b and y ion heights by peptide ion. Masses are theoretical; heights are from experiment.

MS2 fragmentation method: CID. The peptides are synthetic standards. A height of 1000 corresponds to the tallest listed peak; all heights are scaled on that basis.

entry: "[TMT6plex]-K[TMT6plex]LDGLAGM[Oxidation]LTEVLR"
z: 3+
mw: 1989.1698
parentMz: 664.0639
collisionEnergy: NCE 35
mz_array: [408.273, 1175.645, 645.840, 630.873, 802.460, 1113.703, 294.218, 350.760, 493.326, 528.845, 617.362, 908.536, 387.271, 436.784, 557.355, 587.428, 687.415, 730.446, 815.539, 851.994]
intensity_array: [1000, 130, 40, 30, 30, 30, 20, 20, 20, 20, 20, 20, 10, 10, 10, 10, 10, 10, 10, 10]
label: ["b3²⁺", "y11", "y12²⁺", "b8²⁺", "b11²⁺", "b7", "b1²⁺", "b2²⁺", "b5²⁺", "b6²⁺", "y5", "b13²⁺", "y3", "b4²⁺", "b7²⁺", "b1", "b9²⁺", "y6", "b3", "b12²⁺"]

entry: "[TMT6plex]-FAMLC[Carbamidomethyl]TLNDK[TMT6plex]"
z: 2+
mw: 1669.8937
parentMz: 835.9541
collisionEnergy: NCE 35
mz_array: [1295.633, 376.276, 579.316, 979.508, 692.400, 448.276, 1092.592, 1294.670, 377.239, 1223.633, 605.346, 819.477, 718.430, 953.479, 852.431, 1066.563, 1180.606, 491.303, 490.258]
intensity_array: [1000, 890, 660, 590, 510, 480, 450, 440, 400, 340, 290, 260, 230, 190, 180, 180, 130, 120, 10]
label: ["b9", "y1", "b3", "y6", "b4", "b2", "y7", "y9", "b1", "y8", "y3", "y5", "y4", "b6", "b5", "b7", "b8", "y2", "y6²⁺"]

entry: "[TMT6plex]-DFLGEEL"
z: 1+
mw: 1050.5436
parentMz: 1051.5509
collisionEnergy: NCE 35
mz_array: [920.456, 791.414, 605.350, 492.266, 662.371, 345.197, 707.361]
intensity_array: [1000, 840, 400, 330, 290, 200, 10]
label: ["b6", "b5", "b3", "b2", "b4", "b1", "y6"]

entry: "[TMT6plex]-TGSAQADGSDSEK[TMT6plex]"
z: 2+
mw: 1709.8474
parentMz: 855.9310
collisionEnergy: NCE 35
mz_array: [592.350, 1119.512, 860.431, 376.276, 674.367, 794.409, 745.404, 546.308, 1037.495, 707.377, 966.458, 1335.586, 475.271, 1380.644, 388.239, 331.218, 505.318, 583.280, 851.431, 1165.553, 1236.591, 519.251, 662.315, 917.453, 1004.485, 1206.544, 1323.623, 426.219, 483.733, 618.799]
intensity_array: [1000, 581, 258, 242, 226, 210, 161, 145, 129, 113, 97, 97, 81, 81, 65, 48, 48, 48, 48, 48, 48, 32, 32, 32, 32, 32, 32, 16, 16, 16]
label: ["y3", "b10", "b7", "y1", "b5", "y5", "b6", "b4", "y8", "y4", "y7", "b12", "b3", "y12", "b2", "b1", "y2", "y9²⁺", "y6", "y9", "y10", "y8²⁺", "y11²⁺", "b8", "b9", "b11", "y11", "y6²⁺", "y7²⁺", "y10²⁺"]

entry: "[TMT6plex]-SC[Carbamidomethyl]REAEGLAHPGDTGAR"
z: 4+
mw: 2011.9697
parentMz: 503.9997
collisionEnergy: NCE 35
mz_array: [670.833, 337.167, 602.303, 673.326, 447.557, 576.274, 537.258, 404.225, 566.785, 519.252, 481.732, 405.696, 613.627, 1203.599, 303.178, 589.948, 317.202, 477.233, 526.268, 626.307, 175.119, 381.692, 479.908, 510.243, 570.940, 690.829]
intensity_array: [1000, 730, 500, 260, 220, 190, 170, 130, 100, 80, 50, 40, 40, 40, 30, 30, 20, 20, 20, 20, 10, 10, 10, 10, 10, 10]
label: ["b10²⁺", "y7²⁺", "b9²⁺", "y7", "b10³⁺", "y6", "b13³⁺", "y4", "b8²⁺", "y5", "b6²⁺", "y8²⁺", "b16³⁺", "b9", "y3", "b15³⁺", "b1", "b2", "y11²⁺", "y13²⁺", "y1", "b4²⁺", "b11³⁺", "b7²⁺", "b14³⁺", "y14²⁺"]

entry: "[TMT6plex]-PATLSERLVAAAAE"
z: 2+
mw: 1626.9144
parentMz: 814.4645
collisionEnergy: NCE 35
mz_array: [705.419, 740.938, 669.901, 634.382, 598.864, 800.462, 699.424, 1016.537, 492.787, 612.392, 1129.621, 499.308, 828.466, 1230.669, 398.260, 1196.720, 1301.706, 1267.757, 549.329, 929.505, 984.568, 1097.652, 1338.794, 1409.831, 531.277, 327.223, 565.314, 615.838, 644.361, 651.357]
intensity_array: [1000, 840, 610, 280, 160, 150, 140, 120, 110, 100, 90, 80, 80, 80, 70, 70, 60, 50, 40, 30, 30, 30, 30, 30, 20, 10, 10, 10, 10, 10]
label: ["b12²⁺", "b13²⁺", "b11²⁺", "b10²⁺", "b9²⁺", "y8", "b5", "y10", "b7²⁺", "b4", "y11", "b3", "b6", "y12", "b2", "b9", "y13", "b10", "b8²⁺", "y9", "b7", "b8", "b11", "b12", "y6", "b1", "y11²⁺", "y12²⁺", "y7", "y13²⁺"]

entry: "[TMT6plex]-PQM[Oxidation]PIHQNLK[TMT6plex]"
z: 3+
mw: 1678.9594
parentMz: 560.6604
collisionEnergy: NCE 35
mz_array: [539.832, 539.289, 603.403, 731.461, 376.276, 434.764, 475.260, 489.360, 602.317, 812.454, 596.311, 868.520, 652.853, 455.282, 949.513, 366.234, 491.306]
intensity_array: [1000, 620, 170, 130, 110, 100, 80, 70, 70, 70, 50, 40, 30, 20, 20, 10, 10]
label: ["y7²⁺", "b7²⁺", "y3", "y4", "y1", "y5²⁺", "b6²⁺", "y2", "b3", "b5", "b8²⁺", "y5", "b9²⁺", "b2", "b6", "y4²⁺", "y6²⁺"]

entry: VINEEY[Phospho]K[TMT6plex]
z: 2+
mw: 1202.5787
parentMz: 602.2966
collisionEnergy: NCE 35
mz_array: [496.220, 585.288, 376.276, 619.305, 828.318, 552.762, 991.434, 456.245, 327.203, 748.348, 877.391, 439.199, 213.160]
intensity_array: [1000, 690, 510, 250, 210, 140, 110, 100, 90, 90, 50, 40, 30]
label: ["y5²⁺", "b5", "y1", "y2", "b6", "y6²⁺", "y5", "b4", "b3", "y3", "y4", "y4²⁺", "b2"]

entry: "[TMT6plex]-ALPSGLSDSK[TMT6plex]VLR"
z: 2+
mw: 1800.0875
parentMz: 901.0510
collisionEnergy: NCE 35
mz_array: [1387.811, 831.561, 970.541, 414.291, 301.207, 694.409, 750.951, 1500.895, 813.995, 1626.983, 1033.620, 1203.726, 768.482, 598.376, 655.398, 757.453, 855.514, 1290.758, 707.919, 946.588, 1513.899, 387.271, 744.529, 1146.704, 511.344, 602.367, 645.883, 1414.831]
intensity_array: [1000, 790, 600, 410, 200, 170, 150, 130, 100, 90, 70, 60, 50, 40, 40, 40, 40, 40, 30, 30, 30, 20, 20, 20, 10, 10, 10, 10]
label: ["y11", "y5", "b8", "b2", "b1", "y11²⁺", "y12²⁺", "y12", "b12²⁺", "b12", "y7", "y9", "b6", "b4", "b5", "b11²⁺", "b7", "y10", "b10²⁺", "y6", "b11", "y3", "y4", "y8", "b3", "y9²⁺", "y10²⁺", "b10"]

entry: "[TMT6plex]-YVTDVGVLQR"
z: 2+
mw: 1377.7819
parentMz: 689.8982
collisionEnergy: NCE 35
mz_array: [671.420, 708.377, 986.563, 963.535, 492.302, 393.234, 515.330, 887.495, 864.466, 572.352, 1204.677, 593.350, 807.445, 1076.619, 444.251, 786.447, 416.262, 493.785, 303.178]
intensity_array: [1000, 630, 160, 150, 130, 120, 110, 110, 100, 80, 80, 60, 60, 60, 40, 40, 30, 20, 10]
label: ["y6", "b4", "y9", "b7", "b2", "b1", "y4", "y8", "b6", "y5", "b9", "b3", "b5", "b8", "y8²⁺", "y7", "y3", "y9²⁺", "y2"]

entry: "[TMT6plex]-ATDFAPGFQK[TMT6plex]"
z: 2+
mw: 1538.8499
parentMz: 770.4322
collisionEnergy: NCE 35
mz_array: [805.477, 517.282, 1023.582, 735.387, 664.350, 876.514, 1239.657, 376.276, 504.334, 1138.609, 1164.589, 301.207, 708.424, 1036.530, 402.255, 651.403, 889.462, 403.242, 832.440]
intensity_array: [1000, 730, 680, 620, 300, 200, 120, 90, 80, 70, 70, 60, 60, 60, 50, 50, 30, 10, 10]
label: ["y5", "b3", "y7", "b5", "b4", "y6", "y9", "y1", "y2", "y8", "b9", "b1", "y4", "b8", "b2", "y3", "b7", "y5²⁺", "b6"]

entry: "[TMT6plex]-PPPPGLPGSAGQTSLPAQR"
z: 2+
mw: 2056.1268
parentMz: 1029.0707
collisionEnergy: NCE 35
mz_array: [1730.918, 1269.655, 788.487, 817.436, 1633.866, 1586.874, 1536.813, 471.267, 865.963, 675.403, 1439.760, 942.561, 957.511, 772.431, 1382.739, 1883.022, 584.352, 671.383, 1100.630, 1285.710, 1386.758, 1473.790, 635.331, 1172.602, 424.276, 768.910, 900.490, 1115.580, 1157.652, 327.223, 586.805, 885.540, 514.778, 521.328, 691.873, 1754.964]
intensity_array: [1000, 880, 470, 370, 370, 240, 220, 190, 190, 140, 90, 80, 80, 70, 70, 70, 50, 50, 50, 50, 50, 50, 40, 40, 30, 30, 30, 30, 30, 20, 20, 20, 10, 10, 10, 10]
label: ["y18", "y13", "b6", "y17²⁺", "y17", "b15", "y16", "y4", "y18²⁺", "b5", "y15", "b8", "y9", "y7", "y14", "b18", "y5", "y6", "b10", "b12", "b13", "b14", "y13²⁺", "y12", "b2", "y16²⁺", "y8", "y11", "b11", "b1", "y12²⁺", "b7", "y10²⁺", "b3", "y14²⁺", "b17"]

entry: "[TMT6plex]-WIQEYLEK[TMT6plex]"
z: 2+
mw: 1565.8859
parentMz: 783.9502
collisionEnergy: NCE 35
mz_array: [416.250, 1151.651, 1038.567, 376.276, 529.334, 657.392, 1191.625, 505.318, 910.508, 618.402, 949.498, 1062.582, 786.435, 576.329]
intensity_array: [1000, 930, 820, 790, 720, 580, 540, 480, 460, 420, 410, 400, 70, 10]
label: ["b1", "y7", "y6", "y1", "b2", "b3", "b7", "y2", "y5", "y3", "b5", "b6", "b4", "y7²⁺"]

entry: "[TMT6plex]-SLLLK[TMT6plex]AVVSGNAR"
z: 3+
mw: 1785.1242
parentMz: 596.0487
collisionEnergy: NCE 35
mz_array: [543.370, 641.947, 806.514, 507.360, 735.472, 770.995, 773.426, 622.388, 565.846, 603.321, 504.252, 685.463, 702.389, 678.930, 430.286, 656.454, 317.202, 713.974, 417.220, 175.119, 246.156]
intensity_array: [1000, 350, 330, 240, 200, 200, 180, 160, 140, 140, 130, 130, 110, 90, 80, 70, 60, 50, 40, 20, 10]
label: ["b3", "b8²⁺", "b12²⁺", "b5²⁺", "y12²⁺", "b11²⁺", "y8", "y10²⁺", "y9²⁺", "y6", "y5", "b9²⁺", "y7", "y11²⁺", "b2", "b4", "b1", "b10²⁺", "y4", "y1", "y2"]